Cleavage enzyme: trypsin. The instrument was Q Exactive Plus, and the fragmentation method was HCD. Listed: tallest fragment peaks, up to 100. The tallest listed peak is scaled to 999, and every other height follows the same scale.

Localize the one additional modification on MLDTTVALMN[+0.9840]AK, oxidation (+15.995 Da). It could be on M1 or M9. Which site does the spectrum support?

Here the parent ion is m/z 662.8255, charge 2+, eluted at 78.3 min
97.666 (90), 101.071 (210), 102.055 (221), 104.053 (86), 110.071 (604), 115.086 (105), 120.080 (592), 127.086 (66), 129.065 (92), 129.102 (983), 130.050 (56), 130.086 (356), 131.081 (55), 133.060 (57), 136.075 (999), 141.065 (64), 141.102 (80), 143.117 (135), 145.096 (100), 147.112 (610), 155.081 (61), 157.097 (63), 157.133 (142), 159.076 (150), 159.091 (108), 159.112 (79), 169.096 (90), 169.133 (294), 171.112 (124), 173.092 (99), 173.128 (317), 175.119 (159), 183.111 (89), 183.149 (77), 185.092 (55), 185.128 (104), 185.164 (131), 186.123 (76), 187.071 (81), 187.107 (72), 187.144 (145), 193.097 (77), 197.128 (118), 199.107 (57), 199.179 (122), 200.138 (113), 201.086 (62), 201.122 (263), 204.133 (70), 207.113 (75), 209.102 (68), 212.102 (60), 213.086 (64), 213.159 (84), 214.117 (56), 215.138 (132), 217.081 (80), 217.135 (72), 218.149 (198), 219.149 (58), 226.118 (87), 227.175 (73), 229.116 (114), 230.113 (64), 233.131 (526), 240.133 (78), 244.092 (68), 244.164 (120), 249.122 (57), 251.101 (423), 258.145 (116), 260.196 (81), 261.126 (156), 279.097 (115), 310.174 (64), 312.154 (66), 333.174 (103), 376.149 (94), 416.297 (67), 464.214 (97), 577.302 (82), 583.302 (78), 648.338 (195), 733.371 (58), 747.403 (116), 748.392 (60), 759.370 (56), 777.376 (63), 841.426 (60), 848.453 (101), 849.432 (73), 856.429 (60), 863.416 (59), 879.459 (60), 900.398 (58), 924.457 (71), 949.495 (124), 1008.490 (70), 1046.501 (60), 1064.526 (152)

The assignment to M1 agrees with b2 at 261.126, y6 at 648.338 and y10 at 1064.526, while the assignment to M9 does not. The residue carrying it is M1: M[+15.9949]LDTTVALMN[+0.9840]AK.

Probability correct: 99%
Peak identities: 104.053: immonium M; 129.102: y1-H2O; 130.086: y1-NH3; 147.112: y1; 197.128: b2-CH4SO; 200.138: y2-H2O; 201.122: y2-NH3; 218.149: y2; 233.131: a2; 261.126: b2; 312.154: b3-CH4SO; 333.174: y3; 376.149: b3; 464.214: y4; 577.302: y5; 648.338: y6; 747.403: y7; 848.453: y8; 949.495: y9; 1046.501: y10-H2O; 1064.526: y10